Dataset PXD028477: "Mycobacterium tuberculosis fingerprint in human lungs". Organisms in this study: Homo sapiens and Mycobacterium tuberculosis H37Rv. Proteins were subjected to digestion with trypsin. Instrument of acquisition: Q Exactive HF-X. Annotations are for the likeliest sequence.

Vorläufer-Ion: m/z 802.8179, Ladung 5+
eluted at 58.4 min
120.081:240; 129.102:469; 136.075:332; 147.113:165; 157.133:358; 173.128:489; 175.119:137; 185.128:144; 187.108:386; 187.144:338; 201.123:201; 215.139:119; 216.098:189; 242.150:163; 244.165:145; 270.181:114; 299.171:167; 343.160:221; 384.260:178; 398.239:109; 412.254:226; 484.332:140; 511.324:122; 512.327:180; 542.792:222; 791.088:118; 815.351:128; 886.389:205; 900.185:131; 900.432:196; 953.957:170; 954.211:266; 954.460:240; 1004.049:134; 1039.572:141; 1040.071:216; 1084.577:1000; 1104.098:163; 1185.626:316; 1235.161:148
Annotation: 147.113 = y1; 1084.577 = y10; 542.792 = y10(2+); 1004.049 = y18(2+); 1039.572 = y19(2+); 1104.098 = y20(2+); 1185.626 = y21(2+); 1235.161 = y22(2+); 185.128 = b2; 815.351 = b8; 886.389 = b9; 129.102 = y1-H2O; 157.133 = a2; 244.165 = a3; 173.128 = IS-CO internal; 187.144 = TL-CO internal; 201.123 = IS internal; 215.139 = TL internal; 242.150 = AGL internal; 270.181 = GLV internal; 343.160 = LDGG internal; 120.081 = imm F; 136.075 = imm Y; 1040.071 = y19(2+) M+1
Candidate: AISNNEADAVTLDGGLVYEAGLKPNNLK(+58.01)PVVAEFHGTK, probability 20% / AISNNEADAVTLDGGLVYEAGLK(+58.01)PNNLKPVVAEFHGTK, probability 20%